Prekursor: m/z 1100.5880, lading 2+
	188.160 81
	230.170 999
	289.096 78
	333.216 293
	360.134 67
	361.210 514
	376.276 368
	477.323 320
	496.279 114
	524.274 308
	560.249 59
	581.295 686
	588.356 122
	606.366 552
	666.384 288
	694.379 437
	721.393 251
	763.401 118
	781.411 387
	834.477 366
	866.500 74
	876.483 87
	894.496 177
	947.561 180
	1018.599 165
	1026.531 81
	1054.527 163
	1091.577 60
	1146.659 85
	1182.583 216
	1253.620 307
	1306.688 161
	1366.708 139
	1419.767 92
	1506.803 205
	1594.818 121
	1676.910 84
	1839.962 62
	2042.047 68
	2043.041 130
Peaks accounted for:
- 376.276: y(1)
- 477.323: y(2)
- 606.366: y(3)
- 721.393: y(4)
- 834.477: y(5)
- 947.561: y(6)
- 1018.599: y(7)
- 1146.659: y(8)
- 1306.688: y(9)
- 1419.767: y(10)
- 1506.803: y(11)
- 1676.910: y(13)
- 1839.962: y(14)
- 361.210: b(1)
- 524.274: b(2)
- 581.295: b(3)
- 694.379: b(4)
- 781.411: b(5)
- 894.496: b(6)
- 1054.527: b(7)
- 1182.583: b(8)
- 1253.620: b(9)
- 1366.708: b(10)
- 1594.818: b(12)
- 588.356: y(3)-H2O
- 763.401: b(5)-H2O
- 876.483: b(6)-H2O
- 333.216: a(1)
- 496.279: a(2)
- 666.384: a(4)
- 866.500: a(6)
- 1026.531: a(7)
- 1091.577: precursor-H2O^2
- 289.096: int. C(+57.02)Q
- 360.134: int. C(+57.02)QA
- 230.170: tag ion
Call: (+229.16)-MYGISLC(+57.02)QAILDETK(+229.16)
Confidence in the match: 0.99
Calculated mass: 2199.1685 Da
Error: -3.2 ppm
Explained intensity: 96%
Backbone bonds with an ion: 14 of 14
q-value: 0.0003
Source protein: Annexin A1 (ANXA1, P04083)
Location: 318-332
Taxon: Homo sapiens
Neutral mass: 2199.161 Da
Order not fixed by the main ion series: none

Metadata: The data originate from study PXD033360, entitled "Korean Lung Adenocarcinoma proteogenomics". The sample was prepared from Homo sapiens. Proteins were digested with trypsin. These are HCD spectra acquired on Q Exactive.